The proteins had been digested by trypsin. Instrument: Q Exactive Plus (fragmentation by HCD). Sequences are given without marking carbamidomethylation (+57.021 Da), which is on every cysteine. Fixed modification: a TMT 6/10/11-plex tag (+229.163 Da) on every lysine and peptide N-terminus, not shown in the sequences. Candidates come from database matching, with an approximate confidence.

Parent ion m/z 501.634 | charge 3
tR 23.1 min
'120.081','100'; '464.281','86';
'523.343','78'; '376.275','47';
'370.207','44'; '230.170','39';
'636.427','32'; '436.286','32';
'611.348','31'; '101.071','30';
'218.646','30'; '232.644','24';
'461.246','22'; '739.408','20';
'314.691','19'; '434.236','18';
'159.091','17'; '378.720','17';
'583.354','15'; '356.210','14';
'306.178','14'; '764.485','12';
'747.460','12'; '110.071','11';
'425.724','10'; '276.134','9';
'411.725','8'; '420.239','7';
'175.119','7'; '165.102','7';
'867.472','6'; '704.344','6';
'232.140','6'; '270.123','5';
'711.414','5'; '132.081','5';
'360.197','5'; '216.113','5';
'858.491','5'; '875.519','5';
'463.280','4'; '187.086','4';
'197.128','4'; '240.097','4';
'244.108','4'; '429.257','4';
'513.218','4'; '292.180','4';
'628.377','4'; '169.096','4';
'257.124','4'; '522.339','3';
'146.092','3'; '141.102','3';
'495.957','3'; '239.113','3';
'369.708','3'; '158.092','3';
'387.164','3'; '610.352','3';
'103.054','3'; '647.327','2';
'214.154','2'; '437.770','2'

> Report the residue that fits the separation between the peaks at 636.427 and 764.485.
Between the peaks lies a gap of 128.058, matching glutamine (Q), for which the residue mass is 128.059.

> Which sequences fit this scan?
PHFQQLFK 0.99

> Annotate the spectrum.
376.275 is y1 +K; 523.343 is y2 +F; 636.427 is y3 +L; 764.485 is y4 +Q; 464.281 is b2 +PH; 232.644 is b2^2; 611.348 is b3 +F; 306.178 is b3^2; 739.408 is b4 +Q; 370.207 is b4^2; 867.472 is b5 +Q; 434.236 is b5^2; 747.460 is y4-NH3; 875.519 is y5-NH3; 425.724 is b5-NH3^2; 436.286 is a2; 583.354 is a3; 711.414 is a4; 495.957 is precursor-NH3^3; 257.124 is QQ internal; 276.134 is FQ internal; 101.071 is Q immonium; 110.071 is H immonium; 120.081 is F immonium; 230.170 is intact tag